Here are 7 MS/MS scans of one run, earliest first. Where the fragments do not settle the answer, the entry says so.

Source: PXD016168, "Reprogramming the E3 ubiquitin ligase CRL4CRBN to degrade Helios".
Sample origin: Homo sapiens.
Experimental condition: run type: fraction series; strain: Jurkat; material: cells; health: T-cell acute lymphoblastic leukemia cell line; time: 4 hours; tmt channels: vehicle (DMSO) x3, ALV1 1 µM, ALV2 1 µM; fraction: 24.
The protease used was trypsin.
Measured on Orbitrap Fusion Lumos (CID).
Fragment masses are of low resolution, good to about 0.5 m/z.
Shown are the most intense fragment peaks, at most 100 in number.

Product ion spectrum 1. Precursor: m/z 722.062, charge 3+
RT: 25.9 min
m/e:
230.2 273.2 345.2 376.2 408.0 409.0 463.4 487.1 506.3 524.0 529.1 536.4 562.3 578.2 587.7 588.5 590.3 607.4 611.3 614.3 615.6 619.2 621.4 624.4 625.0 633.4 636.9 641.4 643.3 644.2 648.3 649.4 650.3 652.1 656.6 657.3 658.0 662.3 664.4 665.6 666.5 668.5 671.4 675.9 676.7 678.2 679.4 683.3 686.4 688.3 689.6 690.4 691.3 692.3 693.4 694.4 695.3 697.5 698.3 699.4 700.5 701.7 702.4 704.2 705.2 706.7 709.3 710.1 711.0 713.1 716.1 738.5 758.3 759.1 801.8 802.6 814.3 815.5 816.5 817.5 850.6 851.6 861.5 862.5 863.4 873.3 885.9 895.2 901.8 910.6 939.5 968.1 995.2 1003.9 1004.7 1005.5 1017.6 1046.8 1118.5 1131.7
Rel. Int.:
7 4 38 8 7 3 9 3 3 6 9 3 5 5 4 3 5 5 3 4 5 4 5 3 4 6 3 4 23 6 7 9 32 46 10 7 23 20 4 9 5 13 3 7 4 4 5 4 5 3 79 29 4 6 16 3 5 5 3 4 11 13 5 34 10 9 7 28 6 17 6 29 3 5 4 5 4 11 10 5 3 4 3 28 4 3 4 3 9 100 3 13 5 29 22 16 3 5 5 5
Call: [+229.1629]-N[+0.9840]SESVDQGAK[+229.1629]PESK[+229.1629]
ID confidence: 0.98
Formula: C83[13C]12H157N20[15N]3O33
Intensity explained: 37%
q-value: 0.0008
Organism: Homo sapiens
Observed mass: 2163.164 Da
Residues the ladder does not order: S2-S4, V5-D6, Q7-A9, P11-E12
Matched peaks: 345.2 -> b1, 376.2 -> y1, 463.4 -> y2, 648.3 -> b4, 652.1 -> y8++, 689.6 -> y4, 690.4 -> y4 isotope, 700.5 -> y9-H2O++, 738.5 -> b10++, 862.5 -> b6, 863.4 -> b6 isotope, 910.6 -> y13++, 1046.8 -> y5, 1118.5 -> b9

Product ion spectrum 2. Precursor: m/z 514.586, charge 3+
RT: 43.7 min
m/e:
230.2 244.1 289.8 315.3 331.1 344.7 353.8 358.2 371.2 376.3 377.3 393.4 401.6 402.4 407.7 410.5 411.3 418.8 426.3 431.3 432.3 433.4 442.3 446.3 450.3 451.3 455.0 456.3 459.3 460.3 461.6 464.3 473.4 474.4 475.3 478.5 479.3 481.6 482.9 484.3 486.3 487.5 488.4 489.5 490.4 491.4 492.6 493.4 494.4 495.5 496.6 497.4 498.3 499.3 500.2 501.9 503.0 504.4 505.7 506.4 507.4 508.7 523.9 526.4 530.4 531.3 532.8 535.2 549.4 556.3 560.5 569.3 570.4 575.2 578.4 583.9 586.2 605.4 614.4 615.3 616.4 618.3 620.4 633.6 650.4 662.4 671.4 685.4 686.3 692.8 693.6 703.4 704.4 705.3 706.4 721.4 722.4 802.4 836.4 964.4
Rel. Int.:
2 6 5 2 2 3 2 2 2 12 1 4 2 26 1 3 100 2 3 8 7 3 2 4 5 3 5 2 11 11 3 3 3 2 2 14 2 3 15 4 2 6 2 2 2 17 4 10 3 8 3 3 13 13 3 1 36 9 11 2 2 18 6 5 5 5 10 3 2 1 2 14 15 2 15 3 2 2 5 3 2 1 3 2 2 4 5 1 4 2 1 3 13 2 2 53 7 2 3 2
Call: ISNYGWDQSDK[+229.1629]
ID confidence: 0.99
Formula: C65[13C]4H101N16[15N]O23
Intensity explained: 49%
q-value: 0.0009
Organism: Homo sapiens
Observed mass: 1540.736 Da
Residues the ladder does not order: I1-S2
Matched peaks: 376.3 -> y1, 377.3 -> y1 isotope, 402.4 -> y5-H2O++, 411.3 -> y5++, 473.4 -> y2-H2O, 482.9 -> b8++, 491.4 -> y2, 495.5 -> y6-H2O++, 504.4 -> y6++, 508.7 -> precursor-H2O+++, 532.8 -> y7++, 535.2 -> b5, 578.4 -> y3, 614.4 -> y8++, 671.4 -> y9++, 703.4 -> b6-H2O, 704.4 -> b6-NH3, 705.3 -> b6-NH3 isotope, 721.4 -> b6, 722.4 -> b6 isotope, 836.4 -> b7

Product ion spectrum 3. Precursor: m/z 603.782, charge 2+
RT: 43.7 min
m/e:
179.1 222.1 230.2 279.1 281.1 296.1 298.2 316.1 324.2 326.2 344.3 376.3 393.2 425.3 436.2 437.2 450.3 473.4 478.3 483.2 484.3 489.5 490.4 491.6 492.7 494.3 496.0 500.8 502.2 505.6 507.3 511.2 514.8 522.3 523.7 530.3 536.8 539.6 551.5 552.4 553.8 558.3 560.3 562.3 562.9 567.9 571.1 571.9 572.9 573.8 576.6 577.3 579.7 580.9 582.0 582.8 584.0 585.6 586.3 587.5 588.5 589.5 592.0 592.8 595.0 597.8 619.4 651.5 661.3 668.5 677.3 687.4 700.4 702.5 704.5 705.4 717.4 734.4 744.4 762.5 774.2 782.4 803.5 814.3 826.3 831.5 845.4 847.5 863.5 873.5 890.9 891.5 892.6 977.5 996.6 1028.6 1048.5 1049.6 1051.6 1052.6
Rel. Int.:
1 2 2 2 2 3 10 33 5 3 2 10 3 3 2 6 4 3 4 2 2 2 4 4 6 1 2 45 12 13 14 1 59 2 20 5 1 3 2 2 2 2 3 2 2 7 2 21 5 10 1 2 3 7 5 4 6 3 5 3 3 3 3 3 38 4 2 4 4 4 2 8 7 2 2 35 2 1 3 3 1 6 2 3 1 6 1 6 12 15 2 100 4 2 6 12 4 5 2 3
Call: [+229.1629]-YNPTWHC[+57.0215]
ID confidence: 0.90
Formula: C52[13C]4H76N13[15N]O14S
Intensity explained: 52%
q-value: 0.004
Observed mass: 1205.549 Da
Residues the ladder does not order: P3-T4
Matched peaks: 298.2 -> y2-H2O, 316.1 -> y2, 393.2 -> b1, 490.4 -> b2-NH3, 502.2 -> y3, 507.3 -> b2, 514.8 -> b6++, 586.3 -> b3-H2O, 595.0 -> precursor-H2O++, 687.4 -> b4-H2O, 700.4 -> y5, 705.4 -> b4, 814.3 -> y6, 863.5 -> a5, 873.5 -> b5-H2O, 891.5 -> b5, 892.6 -> b5 isotope, 1028.6 -> b6

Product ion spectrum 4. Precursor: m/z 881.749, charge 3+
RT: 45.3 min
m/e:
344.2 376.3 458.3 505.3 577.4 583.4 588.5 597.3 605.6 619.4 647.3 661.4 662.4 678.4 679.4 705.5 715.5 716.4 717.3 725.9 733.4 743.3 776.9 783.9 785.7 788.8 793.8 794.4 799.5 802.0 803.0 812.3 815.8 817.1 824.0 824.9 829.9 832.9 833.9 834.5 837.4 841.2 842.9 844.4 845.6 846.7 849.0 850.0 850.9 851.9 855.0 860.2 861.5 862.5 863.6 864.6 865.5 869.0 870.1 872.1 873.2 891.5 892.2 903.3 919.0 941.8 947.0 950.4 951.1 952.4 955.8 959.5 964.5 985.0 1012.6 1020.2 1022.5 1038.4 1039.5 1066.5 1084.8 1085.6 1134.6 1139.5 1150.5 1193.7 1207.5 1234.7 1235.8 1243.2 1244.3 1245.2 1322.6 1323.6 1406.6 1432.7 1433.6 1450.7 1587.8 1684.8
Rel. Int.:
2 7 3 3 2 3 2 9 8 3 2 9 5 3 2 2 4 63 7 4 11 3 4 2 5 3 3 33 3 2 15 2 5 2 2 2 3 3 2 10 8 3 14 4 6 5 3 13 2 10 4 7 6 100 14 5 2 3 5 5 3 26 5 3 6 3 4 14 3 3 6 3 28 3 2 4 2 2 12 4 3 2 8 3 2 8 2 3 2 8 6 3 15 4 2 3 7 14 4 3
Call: [+229.1629]-NNFGAEPPHQN[-17.0265]GEC[+57.0215]YPNEK[+229.1629]
ID confidence: 0.70
Also possible: something else [0.30]
Observed mass: 2642.225 Da
Matched peaks: 344.2 -> b1, 376.3 -> y1, 458.3 -> b2, 505.3 -> y2, 577.4 -> a3, 597.3 -> b9++, 619.4 -> y3, 661.4 -> b10++ or y15+++, 705.5 -> a5, 715.5 -> b5-H2O, 716.4 -> y4, 717.3 -> y4 isotope, 725.9 -> y10++, 733.4 -> b5, 794.4 -> y11++, 803.0 -> b13++, 842.9 -> y12++, 844.4 -> b6-H2O, 861.5 -> y5-H2O, 862.5 -> b6, 863.6 -> b6 isotope, 891.5 -> y13++, 959.5 -> b7, 964.5 -> b15++, 1020.2 -> y16++, 1022.5 -> y6-NH3, 1039.5 -> y6, 1134.6 -> b18++, 1193.7 -> b9, 1322.6 -> y9, 1323.6 -> y9 isotope, 1432.7 -> y10-H2O, 1433.6 -> y10-NH3, 1450.7 -> y10, 1587.8 -> y11, 1684.8 -> y12

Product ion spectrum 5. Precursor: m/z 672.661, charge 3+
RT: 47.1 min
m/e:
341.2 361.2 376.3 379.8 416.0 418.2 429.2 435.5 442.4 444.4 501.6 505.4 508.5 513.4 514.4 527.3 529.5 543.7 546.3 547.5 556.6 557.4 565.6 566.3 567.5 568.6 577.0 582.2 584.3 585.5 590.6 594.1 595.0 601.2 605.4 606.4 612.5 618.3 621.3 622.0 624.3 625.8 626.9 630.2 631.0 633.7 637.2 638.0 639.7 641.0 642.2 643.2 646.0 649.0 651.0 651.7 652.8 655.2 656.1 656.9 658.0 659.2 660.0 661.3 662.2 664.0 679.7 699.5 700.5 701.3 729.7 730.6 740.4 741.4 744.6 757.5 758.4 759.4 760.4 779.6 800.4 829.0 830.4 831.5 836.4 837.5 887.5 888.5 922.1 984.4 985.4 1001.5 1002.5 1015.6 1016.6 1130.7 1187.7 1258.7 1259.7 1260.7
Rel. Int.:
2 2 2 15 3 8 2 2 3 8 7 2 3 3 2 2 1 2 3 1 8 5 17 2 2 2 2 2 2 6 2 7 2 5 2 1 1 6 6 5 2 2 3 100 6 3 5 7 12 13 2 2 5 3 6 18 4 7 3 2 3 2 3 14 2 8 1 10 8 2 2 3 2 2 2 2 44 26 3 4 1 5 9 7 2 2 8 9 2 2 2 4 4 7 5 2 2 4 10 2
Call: [+229.1629]-LVAGEMGQNEPDQGGQ[+0.9840]R
ID confidence: 0.60
Also possible: [+229.1629]-LVAGEMGQNEPDQ[+0.9840]GGQR [0.35]
The peaks do not settle the modification site.
Organism: Homo sapiens
Observed mass: 2014.961 Da
Matched peaks, taking the likeliest candidate: 361.2 -> y3, 379.8 -> y7++, 418.2 -> y4, 442.4 -> b2, 444.4 -> y8++ or b7++, 513.4 -> b3, 546.3 -> y5, 565.6 -> b9++ or y10++, 630.2 -> b10++, 661.3 -> y6, 662.2 -> y6 isotope, 699.5 -> b5, 758.4 -> y7, 759.4 -> y7 isotope, 830.4 -> b6, 887.5 -> b7 or y8, 1001.5 -> y9, 1015.6 -> b8, 1016.6 -> b8 isotope, 1258.7 -> b10

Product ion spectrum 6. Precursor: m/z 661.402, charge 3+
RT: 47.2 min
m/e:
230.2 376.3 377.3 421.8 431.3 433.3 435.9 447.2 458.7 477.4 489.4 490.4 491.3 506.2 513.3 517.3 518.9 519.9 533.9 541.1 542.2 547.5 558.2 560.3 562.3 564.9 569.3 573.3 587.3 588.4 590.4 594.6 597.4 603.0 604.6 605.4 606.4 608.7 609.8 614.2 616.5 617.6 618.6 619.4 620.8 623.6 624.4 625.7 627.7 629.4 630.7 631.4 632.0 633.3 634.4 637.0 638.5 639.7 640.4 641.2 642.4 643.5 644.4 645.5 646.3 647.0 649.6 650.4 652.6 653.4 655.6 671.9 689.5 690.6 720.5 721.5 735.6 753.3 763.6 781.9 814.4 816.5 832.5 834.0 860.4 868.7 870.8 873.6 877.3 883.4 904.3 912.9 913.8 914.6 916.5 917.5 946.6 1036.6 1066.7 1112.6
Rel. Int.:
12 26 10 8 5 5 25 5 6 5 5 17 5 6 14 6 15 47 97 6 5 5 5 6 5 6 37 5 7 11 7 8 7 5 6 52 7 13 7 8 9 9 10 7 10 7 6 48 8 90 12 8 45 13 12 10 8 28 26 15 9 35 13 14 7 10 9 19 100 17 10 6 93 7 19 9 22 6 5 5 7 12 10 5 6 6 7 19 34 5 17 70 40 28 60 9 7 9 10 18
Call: [+229.1629]-PGEK[+229.1629]PVPVDQTK[+229.1629]
ID confidence: 0.99
Formula: C81[13C]12H155N18[15N]3O25
Intensity explained: 32%
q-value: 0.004
Organism: Homo sapiens
Observed mass: 1981.184 Da
Residues the ladder does not order: P1-E3, P5-V6, P7-V8
Matched peaks: 376.3 -> y1, 435.9 -> b4++, 458.7 -> y6++, 477.4 -> y2, 513.3 -> b3, 533.9 -> b6++ or y10+++, 587.3 -> y3-H2O, 588.4 -> y3-NH3, 605.4 -> y3, 606.4 -> y3 isotope, 632.0 -> b8++, 655.6 -> precursor-H2O+++, 689.5 -> b9++, 720.5 -> y4, 721.5 -> y4 isotope, 735.6 -> y9++, 916.5 -> y6, 917.5 -> y6 isotope, 1066.7 -> b6, 1112.6 -> y8

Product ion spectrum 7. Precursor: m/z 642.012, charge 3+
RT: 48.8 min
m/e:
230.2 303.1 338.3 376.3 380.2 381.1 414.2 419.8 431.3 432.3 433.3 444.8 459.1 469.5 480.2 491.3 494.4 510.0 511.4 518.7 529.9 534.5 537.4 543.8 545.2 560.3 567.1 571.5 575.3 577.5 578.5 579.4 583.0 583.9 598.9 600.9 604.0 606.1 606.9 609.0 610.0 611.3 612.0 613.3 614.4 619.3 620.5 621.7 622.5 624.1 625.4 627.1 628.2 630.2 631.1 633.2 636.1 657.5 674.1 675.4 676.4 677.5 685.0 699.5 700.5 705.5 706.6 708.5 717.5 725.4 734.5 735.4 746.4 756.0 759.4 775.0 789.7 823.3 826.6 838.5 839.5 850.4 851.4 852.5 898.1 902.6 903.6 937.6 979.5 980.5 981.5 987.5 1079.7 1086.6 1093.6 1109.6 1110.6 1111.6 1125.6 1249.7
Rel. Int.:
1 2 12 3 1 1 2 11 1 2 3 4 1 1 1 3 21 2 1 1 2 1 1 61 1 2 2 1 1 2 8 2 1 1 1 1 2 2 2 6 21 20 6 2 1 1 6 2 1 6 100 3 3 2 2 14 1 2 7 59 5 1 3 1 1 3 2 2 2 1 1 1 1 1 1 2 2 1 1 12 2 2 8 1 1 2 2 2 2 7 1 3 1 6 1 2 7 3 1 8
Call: [+229.1629]-HSSSPYVVYPSDK[+229.1629]
ID confidence: 0.99
Formula: C82[13C]8H136N18[15N]2O26
Intensity explained: 65%
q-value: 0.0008
Organism: Homo sapiens
Observed mass: 1923.014 Da
Residues the ladder does not order: H1-Y6
Matched peaks: 338.3 -> y4++, 376.3 -> y1, 419.8 -> y5++, 444.8 -> b6++, 491.3 -> y2, 494.4 -> b7++, 543.8 -> b8++, 578.5 -> y3, 579.4 -> y3 isotope, 611.3 -> b4-NH3, 625.4 -> b9++, 674.1 -> b10++, 675.4 -> y4, 676.4 -> y4 isotope, 717.5 -> b11++, 838.5 -> y5, 839.5 -> y5 isotope, 937.6 -> y6, 987.5 -> b7, 1086.6 -> b8, 1249.7 -> b9